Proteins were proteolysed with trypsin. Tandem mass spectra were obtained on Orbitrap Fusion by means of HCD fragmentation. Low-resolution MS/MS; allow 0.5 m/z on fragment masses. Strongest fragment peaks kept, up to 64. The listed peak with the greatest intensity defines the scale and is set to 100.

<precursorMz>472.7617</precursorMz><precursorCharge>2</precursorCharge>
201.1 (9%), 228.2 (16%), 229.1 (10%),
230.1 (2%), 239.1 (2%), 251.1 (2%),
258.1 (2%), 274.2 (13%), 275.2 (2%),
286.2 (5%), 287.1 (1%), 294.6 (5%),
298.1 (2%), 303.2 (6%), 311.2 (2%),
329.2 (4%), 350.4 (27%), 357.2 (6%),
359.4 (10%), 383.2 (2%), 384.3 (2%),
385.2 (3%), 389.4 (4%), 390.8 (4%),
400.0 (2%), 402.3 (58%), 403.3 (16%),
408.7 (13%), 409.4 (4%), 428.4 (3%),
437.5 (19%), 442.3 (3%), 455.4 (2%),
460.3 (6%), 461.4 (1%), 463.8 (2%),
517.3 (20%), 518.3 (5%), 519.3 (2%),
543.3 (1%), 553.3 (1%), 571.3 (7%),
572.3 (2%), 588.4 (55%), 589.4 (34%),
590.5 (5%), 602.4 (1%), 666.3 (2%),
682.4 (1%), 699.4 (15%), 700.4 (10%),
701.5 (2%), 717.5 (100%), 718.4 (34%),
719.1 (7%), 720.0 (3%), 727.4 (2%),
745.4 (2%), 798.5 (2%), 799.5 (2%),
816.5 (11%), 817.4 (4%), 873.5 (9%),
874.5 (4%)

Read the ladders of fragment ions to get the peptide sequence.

The precursor appears at m/z 472.7617 with charge 2+; its neutral mass is 943.509 Da.

y-ion ladder, read starting at the C-terminus, from H2O plus a proton (19.018):
y2 303.2: +284.2 = maybe F + H, or H + M(+15.99), or K/Q + R; order not shown
y3 402.3: +99.1 = V
y4 517.3: +115.0 = D
y5 588.4: +71.1 = A
y6 717.5: +129.1 = E
y7 816.5: +99.0 = V
y8 873.5: +57.0 = G
Going from the last y ion to the whole peptide (MH+): 71.0 = A

Take a proton (1.007) as the start and read the b series from the N-terminus:
b? 228.2: +227.2 = maybe A + R, or K/Q + V, or L/I + N; order not shown
b? 357.2: +129.0 = E
b? 543.3: +186.1 = maybe W, or A + D, or E + G, or S + V; order not shown
Spacing between the final b ion and MH+ minus water: 383.2 = a gap, not read here

The steps fix AGVEADV<gap 284.2>, where a mass stands for residues that they leave open.

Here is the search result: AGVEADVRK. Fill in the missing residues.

RK accounts for the 284.2 gap (calc. 284.196).
Peptide mass: 943.509 Da (calculated).

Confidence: 99%
Labelled peaks:
228.2: b3
303.2: y2
329.2: a4
350.4: y6-H2O++
357.2: b4
359.4: y6++
384.3: y3-H2O
385.2: y3-NH3
402.3: y3
403.3: y3 iso1
408.7: y7++
437.5: y8++
463.8: prec-H2O++
517.3: y4
518.3: y4 iso1
543.3: b6
571.3: y5-NH3
572.3: y5-NH3 iso1
588.4: y5
699.4: y6-H2O
717.5: y6
718.4: y6 iso1
816.5: y7
817.4: y7 iso1
873.5: y8
874.5: y8 iso1